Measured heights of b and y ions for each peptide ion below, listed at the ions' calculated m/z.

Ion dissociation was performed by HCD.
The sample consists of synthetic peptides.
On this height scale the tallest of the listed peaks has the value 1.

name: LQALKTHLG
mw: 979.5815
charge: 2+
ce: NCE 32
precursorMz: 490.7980
189.123,0.180 y2
242.150,0.720 b2
313.187,0.280 b3
326.182,0.250 y3
370.227,0.100 y7++
396.740,0.110 b7++
427.230,0.230 y4
434.256,0.190 y8++
453.282,0.070 b8++
555.325,0.190 y5
655.414,0.030 b6
668.409,0.230 y6
739.446,1.000 y7
792.473,0.130 b7
867.505,0.060 y8

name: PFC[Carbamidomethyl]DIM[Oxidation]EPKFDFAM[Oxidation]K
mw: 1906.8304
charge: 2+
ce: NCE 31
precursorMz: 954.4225
147.113,0.170 y1
245.128,0.500 b2
294.148,0.310 y2
365.185,0.170 y3
405.159,0.440 b3
512.254,0.220 y4
520.186,1.000 b4
627.281,0.110 y5
633.270,0.220 b5
694.833,0.040 y11++
698.799,0.050 b11++
774.349,0.100 y6
780.305,0.120 b6
832.362,0.080 y13++
902.444,0.050 y7
905.896,0.050 y14++
909.348,0.220 b7
999.497,0.500 y8
1128.539,0.120 y9
1134.496,0.040 b9
1275.575,0.110 y10
1388.659,0.040 y11
1396.591,0.090 b11
1503.686,0.040 y12
1614.697,0.030 b13

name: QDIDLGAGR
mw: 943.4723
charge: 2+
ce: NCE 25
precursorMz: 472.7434
175.119,0.020 y1
232.140,0.120 y2
237.145,0.010 y5++
244.093,0.220 b2
303.178,0.110 y3
351.201,0.040 y7++
357.177,0.110 b3
360.199,1.000 y4
473.283,0.430 y5
588.310,0.660 y6
701.394,0.330 y7
816.421,0.130 y8